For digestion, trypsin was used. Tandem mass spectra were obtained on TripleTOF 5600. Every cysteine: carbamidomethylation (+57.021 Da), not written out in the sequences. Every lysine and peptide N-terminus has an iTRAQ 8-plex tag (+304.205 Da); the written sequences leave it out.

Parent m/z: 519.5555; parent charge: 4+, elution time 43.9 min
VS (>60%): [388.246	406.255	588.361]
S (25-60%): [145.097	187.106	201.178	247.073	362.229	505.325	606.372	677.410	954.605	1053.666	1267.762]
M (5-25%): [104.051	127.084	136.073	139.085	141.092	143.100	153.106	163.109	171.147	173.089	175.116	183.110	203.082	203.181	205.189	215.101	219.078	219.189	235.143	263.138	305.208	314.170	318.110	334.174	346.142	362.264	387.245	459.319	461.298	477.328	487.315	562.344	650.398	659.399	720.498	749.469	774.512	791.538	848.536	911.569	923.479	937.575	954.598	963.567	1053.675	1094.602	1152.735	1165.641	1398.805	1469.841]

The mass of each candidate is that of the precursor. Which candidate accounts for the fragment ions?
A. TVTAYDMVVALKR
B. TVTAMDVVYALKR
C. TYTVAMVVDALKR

TVTAMDVVYALKR, choice B. Ion matches (b and y): 9 for A, 14 for B and 4 for C.

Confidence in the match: 0.99
Fragment ions: 175.116 [y1], 720.498 [y3], 791.538 [y4], 954.605 [y5], 1053.675 [y6], 1152.735 [y7], 1267.762 [y8], 1398.805 [y9], 1469.841 [y10], 406.255 [b1], 505.325 [b2], 606.372 [b3], 677.410 [b4], 923.479 [b6], 774.512 [y4-NH3], 937.575 [y5-NH3], 487.315 [b2-H2O], 588.361 [b3-H2O], 659.399 [b4-H2O], 477.328 [a2], 145.097 [int(TA-CO)], 173.089 [int(TA)], 187.106 [int(DV-CO)], 203.082 [int(AM)], 215.101 [int(DV)], 219.078 [int(MD-CO)], 235.143 [int(VY-CO)], 247.073 [int(MD)], 263.138 [int(VY)], 314.170 [int(DVV)], 318.110 [int(AMD)], 334.174 [int(VYA)], 346.142 [int(MDV)], 104.051 [immonium M], 136.073 [immonium Y]